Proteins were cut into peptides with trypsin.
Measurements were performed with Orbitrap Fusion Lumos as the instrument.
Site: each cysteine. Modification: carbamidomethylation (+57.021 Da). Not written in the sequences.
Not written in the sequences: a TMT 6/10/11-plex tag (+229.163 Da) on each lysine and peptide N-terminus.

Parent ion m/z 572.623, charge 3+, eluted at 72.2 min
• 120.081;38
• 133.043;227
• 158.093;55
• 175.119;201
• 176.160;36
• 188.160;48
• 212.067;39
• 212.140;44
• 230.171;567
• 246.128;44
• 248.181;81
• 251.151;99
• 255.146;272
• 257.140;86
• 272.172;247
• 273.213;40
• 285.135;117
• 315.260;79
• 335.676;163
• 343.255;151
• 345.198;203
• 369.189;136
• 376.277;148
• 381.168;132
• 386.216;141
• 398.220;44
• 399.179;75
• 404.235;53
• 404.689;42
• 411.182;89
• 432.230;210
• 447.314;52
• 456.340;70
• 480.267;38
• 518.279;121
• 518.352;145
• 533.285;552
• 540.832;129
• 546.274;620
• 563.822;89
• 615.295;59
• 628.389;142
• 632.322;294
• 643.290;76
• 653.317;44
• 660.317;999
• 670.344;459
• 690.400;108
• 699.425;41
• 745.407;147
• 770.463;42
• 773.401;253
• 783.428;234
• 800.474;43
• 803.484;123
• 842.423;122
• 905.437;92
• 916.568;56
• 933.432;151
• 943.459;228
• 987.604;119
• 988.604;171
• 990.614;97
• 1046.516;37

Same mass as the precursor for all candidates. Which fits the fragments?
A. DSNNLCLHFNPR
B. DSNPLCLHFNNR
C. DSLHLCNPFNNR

A, which is DSNNLCLHFNPR.

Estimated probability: 99%
Fragment matches:
- 175.119: y1 +R
- 272.172: y2 +P
- 386.216: y3 +N
- 533.285: y4 +F
- 670.344: y5 +H
- 335.676: y5++
- 783.428: y6 +L
- 943.459: y7 +C
- 345.198: b1 +D
- 432.230: b2 +S
- 546.274: b3 +N
- 660.317: b4 +N
- 773.401: b5 +L
- 933.432: b6 +C
- 1046.516: b7 +L
- 158.093: y1-NH3
- 255.146: y2-NH3
- 369.189: y3-NH3
- 653.317: y5-NH3
- 643.290: b4-NH3
- 404.235: a2
- 518.279: a3
- 632.322: a4
- 745.407: a5
- 905.437: a6
- 251.151: LH internal
- 257.140: HF-CO internal
- 285.135: HF internal
- 398.220: LHF internal
- 399.179: HFN internal
- 411.182: CLH internal
- 120.081: imm. F
- 133.043: imm. C(cam)
- 230.171: intact tag